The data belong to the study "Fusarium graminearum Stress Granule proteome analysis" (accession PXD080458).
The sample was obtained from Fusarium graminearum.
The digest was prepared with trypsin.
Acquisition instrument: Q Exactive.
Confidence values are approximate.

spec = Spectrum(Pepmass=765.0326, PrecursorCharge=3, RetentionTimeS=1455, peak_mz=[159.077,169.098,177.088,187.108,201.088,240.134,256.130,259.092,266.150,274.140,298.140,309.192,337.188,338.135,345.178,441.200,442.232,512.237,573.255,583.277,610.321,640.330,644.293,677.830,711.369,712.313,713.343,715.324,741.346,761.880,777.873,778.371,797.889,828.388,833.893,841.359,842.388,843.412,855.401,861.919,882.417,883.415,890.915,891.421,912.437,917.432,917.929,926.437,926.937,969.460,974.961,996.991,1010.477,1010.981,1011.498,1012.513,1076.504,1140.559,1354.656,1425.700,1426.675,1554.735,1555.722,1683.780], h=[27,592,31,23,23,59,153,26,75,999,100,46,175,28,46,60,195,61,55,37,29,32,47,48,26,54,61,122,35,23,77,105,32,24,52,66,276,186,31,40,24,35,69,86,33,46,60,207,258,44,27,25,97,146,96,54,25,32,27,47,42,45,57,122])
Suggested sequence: KEEGEAAKPAEE[Methyl]AAEEPAPAPAS (confidence 75%) or KEEGEAAKPAE[Methyl]EAAEEPAPAPAS (confidence 10%)
Observed mass: 2292.076 Da
Fragment ions (best match):
- 159.077: y2-H2O
- 169.098: int PA
- 177.088: y2
- 201.088: int EA
- 240.134: b2-H2O
- 256.130: y3-H2O
- 259.092: int EE
- 266.150: int PAP
- 274.140: y3
- 298.140: int PAE
- 337.188: int PAPA
- 345.178: y4
- 441.200: int PAEE[Methyl]
- 442.232: y5
- 512.237: int PAEE[Methyl]A
- 573.255: b5
- 583.277: int PAEE[Methyl]AA
- 610.321: y7
- 644.293: b6
- 677.830: b13^2+
- 713.343: b14^2+
- 715.324: b7
- 777.873: b15^2+
- 778.371: b15^2+ 13C
- 842.388: b16^2+
- 843.412: b8
- 882.417: b17-NH3^2+
- 890.915: b17^2+
- 891.421: b17^2+ 13C
- 917.432: b18-H2O^2+
- 917.929: b18-NH3^2+
- 926.437: b18^2+
- 926.937: b18^2+ 13C
- 974.961: b19^2+
- 1010.477: y11
- 1011.498: b10
- 1140.559: b11
- 1354.656: b13
- 1425.700: b14
- 1554.735: b15
- 1683.780: b16